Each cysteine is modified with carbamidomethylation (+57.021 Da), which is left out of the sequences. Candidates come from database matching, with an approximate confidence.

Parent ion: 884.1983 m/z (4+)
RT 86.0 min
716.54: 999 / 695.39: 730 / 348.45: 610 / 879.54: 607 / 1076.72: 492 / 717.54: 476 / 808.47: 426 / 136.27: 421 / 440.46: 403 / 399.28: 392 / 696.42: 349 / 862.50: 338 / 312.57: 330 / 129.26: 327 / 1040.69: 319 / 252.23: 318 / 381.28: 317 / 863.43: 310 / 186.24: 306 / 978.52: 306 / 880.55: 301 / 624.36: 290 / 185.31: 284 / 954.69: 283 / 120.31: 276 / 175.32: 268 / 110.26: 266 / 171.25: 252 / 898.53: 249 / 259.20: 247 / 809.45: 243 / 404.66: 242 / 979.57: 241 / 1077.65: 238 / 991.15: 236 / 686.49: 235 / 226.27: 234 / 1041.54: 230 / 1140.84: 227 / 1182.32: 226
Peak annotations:
- y6, 716.54
- b6, 695.39
- b6 2+, 348.45
- b8, 879.54
- y9, 1076.72
- y6 iso1, 717.54
- b7, 808.47
- b8 2+, 440.46
- b3, 399.28
- b6 iso1, 696.42
- y14 2+ or b8-NH3, 862.50
- y18 2+, 1040.69
- b2, 252.23
- b3-H2O, 381.28
- b9, 978.52
- b8 iso1, 880.55
- b5, 624.36
- y16 2+, 954.69
- Imm-F, 120.31
- y1, 175.32
- b7 iso1, 809.45
- b7 2+, 404.66
- b9 iso1, 979.57
- y9 iso1, 1077.65
- y20 2+, 1140.84
Leading candidate: HNFPQAIAVEM[+15.9949]EATAIAHVCHNFNVPFVVVR, probability 0.99
Molecular formula: C159H241N45O43S2
Calculated monoisotopic mass: 3532.7496 Da
Mass error: +4.1 ppm
Explained intensity: 70%
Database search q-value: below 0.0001
From protein: 5'-methylthioadenosine/S-adenosylhomocysteine nucleosidase (mtnN, P0AF14)
Position in protein: 163-193
Taxon: Escherichia coli
Neutral mass: 3532.764 Da

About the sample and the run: The sample derives from Escherichia coli. The sample: material: cell pellet; medium: Mueller-Hinton II broth; time: overnight culture. Digestion of the proteins employed trypsin. Spectra were recorded on Orbitrap Fusion Lumos using HCD fragmentation. Fragment masses are of low resolution, good to about 0.5 m/z.